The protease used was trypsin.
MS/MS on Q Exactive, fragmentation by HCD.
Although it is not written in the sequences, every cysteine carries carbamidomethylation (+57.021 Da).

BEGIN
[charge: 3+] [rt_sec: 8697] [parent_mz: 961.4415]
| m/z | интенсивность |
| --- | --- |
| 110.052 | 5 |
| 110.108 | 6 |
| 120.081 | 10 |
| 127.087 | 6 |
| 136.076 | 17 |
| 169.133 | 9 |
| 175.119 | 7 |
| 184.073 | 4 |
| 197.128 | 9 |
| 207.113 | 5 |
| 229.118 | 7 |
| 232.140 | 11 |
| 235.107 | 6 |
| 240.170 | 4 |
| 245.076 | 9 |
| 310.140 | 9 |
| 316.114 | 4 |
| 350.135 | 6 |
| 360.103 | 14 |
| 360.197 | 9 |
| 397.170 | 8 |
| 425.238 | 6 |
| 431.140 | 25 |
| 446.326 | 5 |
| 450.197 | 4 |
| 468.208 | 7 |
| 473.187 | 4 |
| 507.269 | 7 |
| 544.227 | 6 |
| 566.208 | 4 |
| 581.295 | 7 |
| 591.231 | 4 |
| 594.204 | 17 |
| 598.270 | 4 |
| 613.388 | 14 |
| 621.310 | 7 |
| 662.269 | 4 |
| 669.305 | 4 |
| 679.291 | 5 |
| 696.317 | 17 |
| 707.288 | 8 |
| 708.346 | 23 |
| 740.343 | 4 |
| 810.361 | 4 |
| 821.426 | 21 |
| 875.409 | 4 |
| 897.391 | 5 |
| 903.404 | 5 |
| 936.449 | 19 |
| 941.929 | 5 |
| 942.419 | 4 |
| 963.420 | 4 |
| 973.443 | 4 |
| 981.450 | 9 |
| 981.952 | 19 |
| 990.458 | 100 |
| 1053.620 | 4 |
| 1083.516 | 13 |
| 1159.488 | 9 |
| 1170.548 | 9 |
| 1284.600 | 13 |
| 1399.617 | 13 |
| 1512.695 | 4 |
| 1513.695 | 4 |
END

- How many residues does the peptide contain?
  The peptide is 26 residues long.

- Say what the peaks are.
  imm F (120.081) | imm Y (136.076) | int PV-CO (169.133) | y1 (175.119) | int PV (197.128) | int AY-CO (207.113) | b2 (229.118) | y2 (232.140) | int AY (235.107) | int DE (245.076) | int PPD (310.140) | int EDA (316.114) | int DAY (350.135) | int DED (360.103) | y3 (360.197) | int PPDS (397.170) | int DEDA (431.140) | int PPDSA (468.208) | b4 (473.187) | y4 (507.269) | b5 (544.227) | int PPDSAL (581.295) | y5 (621.310) | a6 (679.291) | b6 (707.288) | y6 (708.346) | y7 (821.426) | a8 (875.409) | b8 (903.404) | y8 (936.449) | y17²⁺ (941.929) | y18-H2O²⁺ (981.450) | y18-NH3²⁺ (981.952) | y18²⁺ (990.458) | y9 (1083.516) | y10 (1170.548) | y11 (1284.600) | y12 (1399.617) | y13 (1512.695) | y13 13C (1513.695)

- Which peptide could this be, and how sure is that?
  * IDEDAYPVPPDSALDNSFDLSNFQGR | firm

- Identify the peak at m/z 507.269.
  At m/z 507.269 the ion is y4, which denotes the last 4 residues (FQGR), charge 1+.